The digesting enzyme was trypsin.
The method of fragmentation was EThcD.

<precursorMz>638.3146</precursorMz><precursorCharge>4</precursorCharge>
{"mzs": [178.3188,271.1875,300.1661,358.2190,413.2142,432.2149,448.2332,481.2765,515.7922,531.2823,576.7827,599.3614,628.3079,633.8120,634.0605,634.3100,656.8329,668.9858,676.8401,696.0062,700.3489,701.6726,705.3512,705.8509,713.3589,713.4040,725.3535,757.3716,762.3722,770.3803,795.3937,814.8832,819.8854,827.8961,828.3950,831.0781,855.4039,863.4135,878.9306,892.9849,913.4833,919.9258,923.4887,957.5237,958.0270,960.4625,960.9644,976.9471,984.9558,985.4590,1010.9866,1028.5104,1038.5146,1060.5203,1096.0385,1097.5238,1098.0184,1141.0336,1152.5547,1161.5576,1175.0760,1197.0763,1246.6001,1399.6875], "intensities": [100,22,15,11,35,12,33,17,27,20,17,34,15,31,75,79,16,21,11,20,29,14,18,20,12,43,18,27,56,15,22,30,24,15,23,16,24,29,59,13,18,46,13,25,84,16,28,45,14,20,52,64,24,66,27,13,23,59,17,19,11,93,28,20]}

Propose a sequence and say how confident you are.
RPSIQNEADNGLSNDKYTVAMAR (firm)

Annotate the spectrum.
y4	448.2332
y11 2+	628.3079
y13 2+	713.3589
y14 2+	770.3803
y15 2+	827.8961
y16 2+	863.4135
y18 2+	984.9558
z4	432.2149
z5	531.2823
z7	795.3937
z8	923.4887
z9	1038.5146
z10	1152.5547
z10 2+	576.7827
z12 2+	676.8401
z13 2+	705.3512
z14 2+	762.3722
z15 2+	819.8854
z16 2+	855.4039
z17 2+	919.9258
z18 2+	976.9471
z20 2+	1097.5238
z21 2+	1141.0336
b7 2+	413.2142
b19 3+	701.6726
b20 3+	725.3535
c2	271.1875
c3	358.2190
c5	599.3614
c6	713.4040
c8	913.4833
c9	1028.5104
c12 2+	656.8329
c13	1399.6875
c13 2+	700.3489
c14 2+	757.3716
c15 2+	814.8832
c16 2+	878.9306
c17 2+	960.4625
c18 2+	1010.9866
c19 2+	1060.5203
c20 2+	1096.0385
c21 2+	1161.5576
c22 2+	1197.0763
parent-H2O 4+	633.8120
parent-NH3 4+	634.0605
parent-NH3 4+ isotope	634.3100
z13 2+ isotope	705.8509
y15 2+ isotope	828.3950
c17 2+ isotope	960.9644
y18 2+ isotope	985.4590
z20 2+ isotope	1098.0184

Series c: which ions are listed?
c2, c3, c5, c6, c8, c9, c12, c13, c14, c15, c16, c17, c18, c19, c20, c21 and c22.